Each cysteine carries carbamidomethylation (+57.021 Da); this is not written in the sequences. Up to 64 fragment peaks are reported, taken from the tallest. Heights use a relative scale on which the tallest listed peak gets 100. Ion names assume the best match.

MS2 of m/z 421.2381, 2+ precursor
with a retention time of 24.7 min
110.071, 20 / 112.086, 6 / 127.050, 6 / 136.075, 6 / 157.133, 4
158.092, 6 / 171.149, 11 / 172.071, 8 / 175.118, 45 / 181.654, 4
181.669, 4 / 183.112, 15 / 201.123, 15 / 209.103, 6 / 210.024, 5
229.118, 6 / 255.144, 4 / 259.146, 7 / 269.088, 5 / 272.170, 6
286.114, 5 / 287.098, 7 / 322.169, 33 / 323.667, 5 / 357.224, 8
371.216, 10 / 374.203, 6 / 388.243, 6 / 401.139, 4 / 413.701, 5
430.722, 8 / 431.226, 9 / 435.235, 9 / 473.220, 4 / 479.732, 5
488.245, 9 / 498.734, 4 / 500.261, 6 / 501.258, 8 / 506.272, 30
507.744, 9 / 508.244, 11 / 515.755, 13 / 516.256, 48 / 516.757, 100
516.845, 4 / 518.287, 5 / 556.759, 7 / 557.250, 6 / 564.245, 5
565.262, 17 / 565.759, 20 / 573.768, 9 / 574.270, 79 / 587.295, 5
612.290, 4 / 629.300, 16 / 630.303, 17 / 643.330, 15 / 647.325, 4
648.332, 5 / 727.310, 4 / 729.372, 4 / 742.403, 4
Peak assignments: imm H 110.071 | imm R-17 112.086 | imm Y 136.075 | y1-17 158.092 | a2 171.149 | y1 175.118 | y2-17 255.144 | y2 272.170 | y5(2+) 322.169 | y3 435.235 | y4 506.272 | y5 643.330 | y6 742.403
Candidate peptides: {"VVHAYPR": "99%"}
Modified residues: none
Formula: C39H60N12O9
Precursor mass error: +1.2 ppm
Share of listed intensity explained: 25%
Protein match: Manganese-exporting P-type ATPase (ctpC, P9WPT5)
Neutral mass: 840.462 Da

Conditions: Sample: Mycobacterium tuberculosis H37Rv. Digestion was done with trypsin. MS used: Orbitrap Eclipse.